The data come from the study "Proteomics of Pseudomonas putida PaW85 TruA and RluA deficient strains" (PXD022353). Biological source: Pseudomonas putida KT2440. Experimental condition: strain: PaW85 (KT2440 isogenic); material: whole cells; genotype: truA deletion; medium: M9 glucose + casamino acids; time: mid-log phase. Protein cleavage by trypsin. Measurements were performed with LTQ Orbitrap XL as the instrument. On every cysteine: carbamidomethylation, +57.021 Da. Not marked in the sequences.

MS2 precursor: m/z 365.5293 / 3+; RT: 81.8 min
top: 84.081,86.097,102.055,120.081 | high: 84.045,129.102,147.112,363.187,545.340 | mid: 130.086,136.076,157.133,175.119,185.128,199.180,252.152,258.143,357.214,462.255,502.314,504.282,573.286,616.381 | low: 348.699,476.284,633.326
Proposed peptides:
#1 KIDFEVSEK | 99%
Chemical formula: C49H79N11O17
Theoretical neutral mass: 1093.5655 Da
Precursor mass error: +0.5 ppm
Cleavages seen: 5 of 8
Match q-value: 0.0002
Protein match: Ribonuclease R (rnr, Q88DE6)
Residues: 740-748
Organism: Pseudomonas putida
Measured neutral mass: 1093.566 Da
Stretches of unproven order: K1-D3, S7-E8
Labelled peaks: 84.045 is imm. E-H2O, 84.081 is imm. K-NH3, 86.097 is imm. L/I, 102.055 is imm. E, 120.081 is imm. F, 129.102 is y1-H2O, 130.086 is y1-NH3, 147.112 is y1, 258.143 is y2-H2O, 357.214 is b3, 363.187 is y3, 462.255 is y4, 476.284 is a4, 504.282 is b4, 573.286 is y5-H2O, 633.326 is b5